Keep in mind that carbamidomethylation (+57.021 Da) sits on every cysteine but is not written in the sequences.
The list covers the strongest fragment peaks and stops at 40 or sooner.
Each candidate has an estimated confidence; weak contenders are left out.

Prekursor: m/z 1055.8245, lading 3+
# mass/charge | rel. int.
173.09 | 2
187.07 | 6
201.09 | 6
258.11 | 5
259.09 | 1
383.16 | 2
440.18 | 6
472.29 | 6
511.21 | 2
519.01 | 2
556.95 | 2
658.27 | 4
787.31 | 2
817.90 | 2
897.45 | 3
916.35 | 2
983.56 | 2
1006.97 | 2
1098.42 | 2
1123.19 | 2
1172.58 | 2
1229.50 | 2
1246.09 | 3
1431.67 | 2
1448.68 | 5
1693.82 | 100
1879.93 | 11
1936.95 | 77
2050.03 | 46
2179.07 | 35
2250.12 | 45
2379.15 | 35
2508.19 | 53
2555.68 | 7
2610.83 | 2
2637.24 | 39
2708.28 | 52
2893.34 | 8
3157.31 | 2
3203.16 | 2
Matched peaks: y4 = 472.29, y17 = 1693.82, y19 +SV = 1879.93, y20 +G = 1936.95, y21 +L = 2050.03, y22 +E = 2179.07, y23 +A = 2250.12, y24 +E = 2379.15, y25 +E = 2508.19, y26 +E = 2637.24, y27 +A = 2708.28, b2 +EA = 201.09, b7 = 658.27, b8 +E = 787.31, b9 +E = 916.35, y25-NH3^2 = 1246.09, b5-H2O = 440.18, b6-H2O = 511.21, b11-H2O = 1098.42, a2 = 173.09, int(GE) = 187.07, int(AGE) = 258.11, int(EE) = 259.09
Top candidate: EAAGEAEEEAELGSVPGGERPAGEGQGEPSLR - 90%
Modified residues: none
Elemental formula: C129H205N39O54
Calculated mass: 3164.4494 Da
Mass error: +0.7 ppm
Observed mass: 3164.452 Da
Residues whose order the peaks leave open: E1-A2, A3-E5, S14-V15, P16-E28, P29-R32

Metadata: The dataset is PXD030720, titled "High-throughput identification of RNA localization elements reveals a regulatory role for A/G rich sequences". The sample was obtained from Mus musculus. The peptides come from proteins digested with trypsin. Acquisition instrument: Q Exactive HF. Processing: isotope clusters collapsed and converted to charge 1; other peaks left as measured.